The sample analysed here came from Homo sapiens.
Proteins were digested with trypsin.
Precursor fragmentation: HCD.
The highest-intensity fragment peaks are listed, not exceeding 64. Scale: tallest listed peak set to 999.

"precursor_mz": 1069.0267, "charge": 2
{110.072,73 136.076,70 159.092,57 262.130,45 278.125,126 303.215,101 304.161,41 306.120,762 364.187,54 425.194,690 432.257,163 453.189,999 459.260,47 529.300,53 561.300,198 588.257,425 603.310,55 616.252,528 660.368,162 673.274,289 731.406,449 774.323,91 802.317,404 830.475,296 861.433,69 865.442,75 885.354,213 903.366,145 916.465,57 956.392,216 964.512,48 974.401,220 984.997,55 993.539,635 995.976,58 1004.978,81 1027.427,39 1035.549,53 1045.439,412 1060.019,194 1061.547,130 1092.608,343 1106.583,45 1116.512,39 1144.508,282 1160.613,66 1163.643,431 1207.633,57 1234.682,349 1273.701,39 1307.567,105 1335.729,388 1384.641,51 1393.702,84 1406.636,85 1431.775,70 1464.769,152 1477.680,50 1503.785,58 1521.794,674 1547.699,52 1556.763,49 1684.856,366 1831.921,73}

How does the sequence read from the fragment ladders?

From precursor m/z 1069.0267 and charge 2+, the neutral mass comes to 2136.039 Da.

The y ions, taken from the C-terminus, build up from water plus a proton (19.018):
y2 303.215: +284.197 = a mass that would fit K + R
y3 432.257: +129.042 = E
y4 561.300: +129.043 = E
y5 660.368: +99.068 = V
y6 731.406: +71.038 = A
y7 830.475: +99.069 = V
y8 993.539: +163.064 = Y
y9 1092.608: +99.069 = V
y10 1163.643: +71.035 = A
y11 1234.682: +71.039 = A
y12 1335.729: +101.047 = T
y13 1464.769: +129.040 = E
y14 1521.794: +57.025 = G
y15 1684.856: +163.062 = Y
y16 1831.921: +147.065 = F
Between the last y ion and the whole peptide (MH+): 305.13 = an unresolved gap

b ladder, starting at 1.007 for a proton, read from the N-terminus:
b? 306.120: +305.113 = an unresolved gap
b? 453.189: +147.069 = F
b? 616.252: +163.063 = Y
b? 673.274: +57.022 = G
b? 802.317: +129.043 = E
b? 903.366: +101.049 = T
b? 974.401: +71.035 = A
b? 1045.439: +71.038 = A
b? 1144.508: +99.069 = V
b? 1307.567: +163.059 = Y
b? 1406.636: +99.069 = V
b? 1477.680: +71.044 = A

That gives [305.113]FYGETAAVYVAVEE[284.197]; these steps do not settle the rest.

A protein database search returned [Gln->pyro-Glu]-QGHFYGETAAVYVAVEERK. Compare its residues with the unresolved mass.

[Gln->pyro-Glu]-QGH accounts for the 305.113 gap (calc. 305.112).
RK accounts for the 284.197 gap (calc. 284.196).
Whole peptide: calculated 2136.028 Da, measured 2136.039.

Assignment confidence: 0.99
Fragment annotation: {"303.22": "y(2)", "432.26": "y(3)", "561.30": "y(4)", "660.37": "y(5)", "731.41": "y(6)", "830.48": "y(7)", "993.54": "y(8)", "1092.61": "y(9)", "1163.64": "y(10)", "1234.68": "y(11)", "1335.73": "y(12)", "1464.77": "y(13)", "1521.79": "y(14)", "1684.86": "y(15)", "1831.92": "y(16)", "916.47": "y(16)++", "985.00": "y(17)++", "306.12": "b(3)", "453.19": "b(4)", "616.25": "b(5)", "673.27": "b(6)", "802.32": "b(7)", "903.37": "b(8)", "974.40": "b(9)", "1045.44": "b(10)", "1144.51": "b(11)", "1307.57": "b(12)", "1406.64": "b(13)", "1477.68": "b(14)", "995.98": "b(18)++", "1503.79": "y(14)-H2O", "885.35": "b(8)-H2O", "956.39": "b(9)-H2O", "1027.43": "b(10)-H2O", "278.13": "a(3)", "425.19": "a(4)", "588.26": "a(5)", "774.32": "a(7)", "1116.51": "a(11)", "1060.02": "p-H2O++", "110.07": "imm(H)", "136.08": "imm(Y)"}